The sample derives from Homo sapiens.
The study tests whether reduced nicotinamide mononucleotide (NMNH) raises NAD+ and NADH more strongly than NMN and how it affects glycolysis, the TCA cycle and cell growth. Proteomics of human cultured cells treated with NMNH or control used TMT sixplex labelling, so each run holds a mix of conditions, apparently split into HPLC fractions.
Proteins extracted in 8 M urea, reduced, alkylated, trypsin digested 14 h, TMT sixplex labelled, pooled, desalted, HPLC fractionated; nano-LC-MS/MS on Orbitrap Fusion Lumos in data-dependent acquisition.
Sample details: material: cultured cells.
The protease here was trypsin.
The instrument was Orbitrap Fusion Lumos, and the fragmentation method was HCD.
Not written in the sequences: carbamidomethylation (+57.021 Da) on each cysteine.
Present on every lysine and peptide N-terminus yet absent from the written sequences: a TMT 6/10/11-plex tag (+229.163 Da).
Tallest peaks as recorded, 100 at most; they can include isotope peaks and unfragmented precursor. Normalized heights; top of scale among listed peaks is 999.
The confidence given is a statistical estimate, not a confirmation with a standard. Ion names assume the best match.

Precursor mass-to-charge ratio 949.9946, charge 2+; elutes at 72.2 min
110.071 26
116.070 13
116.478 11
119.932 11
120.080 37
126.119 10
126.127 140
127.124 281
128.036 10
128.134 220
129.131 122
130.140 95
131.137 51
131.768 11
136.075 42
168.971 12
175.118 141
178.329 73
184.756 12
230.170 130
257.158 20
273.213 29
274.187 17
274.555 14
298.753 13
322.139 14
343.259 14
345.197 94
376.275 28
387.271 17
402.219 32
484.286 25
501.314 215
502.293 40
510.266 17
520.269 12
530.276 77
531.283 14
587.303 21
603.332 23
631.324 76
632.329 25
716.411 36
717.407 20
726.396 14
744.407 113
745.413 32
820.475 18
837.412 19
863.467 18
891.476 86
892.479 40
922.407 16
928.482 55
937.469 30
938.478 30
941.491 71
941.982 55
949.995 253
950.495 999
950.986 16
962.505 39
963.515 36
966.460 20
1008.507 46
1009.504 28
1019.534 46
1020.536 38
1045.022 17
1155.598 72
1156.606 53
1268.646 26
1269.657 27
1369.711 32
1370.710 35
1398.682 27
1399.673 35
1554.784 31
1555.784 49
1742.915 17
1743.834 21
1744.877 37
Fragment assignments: y1 +R at 175.12, y2 +V at 274.19, y3 +L at 387.27, y4 +N at 501.31, y8 at 937.47, y9 +A at 1008.51, y12 +TLF at 1369.71, y14 +GQ at 1554.78, b1 +D at 345.20, b2 +G at 402.22, b3 +Q at 530.28, b4 +T at 631.32, b5 +L at 744.41, b6 +F at 891.48, b7 +A at 962.51, b8 +G at 1019.53, b11 +YTD at 1398.68, y2-NH3 at 257.16, y4-NH3 at 484.29, b5-H2O at 726.40, a4 at 603.33, a5 at 716.41, parent++ at 950.00, int. GYT at 322.14, Imm-F at 120.08, Imm-Y at 136.08, cleaved tag at 230.17, reporter at 126.12, reporter at 126.13, reporter at 127.12, reporter at 128.13, reporter at 129.13, reporter at 130.14, reporter at 131.14, b3 13C at 531.28, b4 13C at 632.33, b5 13C at 745.41, b6 13C at 892.48, y8 13C at 938.48, b7 13C at 963.52, y9 13C at 1009.50, b8 13C at 1020.54, y12 13C at 1370.71, y14 13C at 1555.78
Candidates, best first:
1. DGQTLFAGYTDNLVR (confidence 99%)
Modified residues: only the fixed ones
Molecular formula: C81[13C]4H132N21[15N]O27
Calculated monoisotopic mass: 1897.9737 Da
Explained intensity: 60%
Bonds covered: 12 of 14
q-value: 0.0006
Protein's organism: Homo sapiens
Precursor neutral mass: 1897.975 Da
Specificity: one end was not made by the enzyme